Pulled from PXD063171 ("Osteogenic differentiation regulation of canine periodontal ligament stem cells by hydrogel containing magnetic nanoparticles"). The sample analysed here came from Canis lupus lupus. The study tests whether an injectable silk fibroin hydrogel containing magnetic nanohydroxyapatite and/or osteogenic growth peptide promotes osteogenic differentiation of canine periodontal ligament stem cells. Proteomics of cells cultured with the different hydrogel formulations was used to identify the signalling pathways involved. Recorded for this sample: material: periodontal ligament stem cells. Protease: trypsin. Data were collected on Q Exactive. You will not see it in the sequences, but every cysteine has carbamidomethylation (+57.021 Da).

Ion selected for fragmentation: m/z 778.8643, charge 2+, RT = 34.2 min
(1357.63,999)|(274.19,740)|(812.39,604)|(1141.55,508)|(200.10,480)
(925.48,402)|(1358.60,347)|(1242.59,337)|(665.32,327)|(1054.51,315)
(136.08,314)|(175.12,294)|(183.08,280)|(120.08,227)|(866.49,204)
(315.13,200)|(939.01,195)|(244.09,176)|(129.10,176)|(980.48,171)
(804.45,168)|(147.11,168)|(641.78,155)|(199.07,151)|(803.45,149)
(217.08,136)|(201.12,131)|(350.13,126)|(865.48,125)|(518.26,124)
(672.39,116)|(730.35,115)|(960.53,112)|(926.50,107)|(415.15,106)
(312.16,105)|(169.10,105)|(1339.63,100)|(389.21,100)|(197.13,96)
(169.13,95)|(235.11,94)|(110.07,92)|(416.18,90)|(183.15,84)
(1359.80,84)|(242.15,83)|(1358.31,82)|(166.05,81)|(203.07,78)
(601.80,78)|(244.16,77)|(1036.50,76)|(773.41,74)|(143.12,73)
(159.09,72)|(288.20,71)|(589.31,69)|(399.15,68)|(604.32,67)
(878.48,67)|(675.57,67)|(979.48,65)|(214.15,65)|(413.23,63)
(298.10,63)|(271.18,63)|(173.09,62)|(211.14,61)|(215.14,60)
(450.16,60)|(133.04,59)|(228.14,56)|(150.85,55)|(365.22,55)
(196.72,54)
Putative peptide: AQDTSELFFEDVR
Estimated probability: 0.99
Modifications: none; Chemical formula: C68H101N17O25; Precursor mass error: -0.9 ppm; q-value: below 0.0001; Residues whose order the peaks leave open: A1-Q2
Assigned peaks: immonium F 120.08, y1 175.12, b2-NH3 183.08, internal-DT-H2O 199.07, b2 200.10, internal-DT 217.08, internal-QD 244.09, y2 274.19, b3-NH3 298.10, b3 315.13, y3 389.21, b4-NH3 399.15, b4 416.18, y4 518.26, y5 665.32, y6 812.39, y7 925.48, y8-H2O 1036.50, y8 1054.51, y9 1141.55, y10 1242.59, y11 1357.63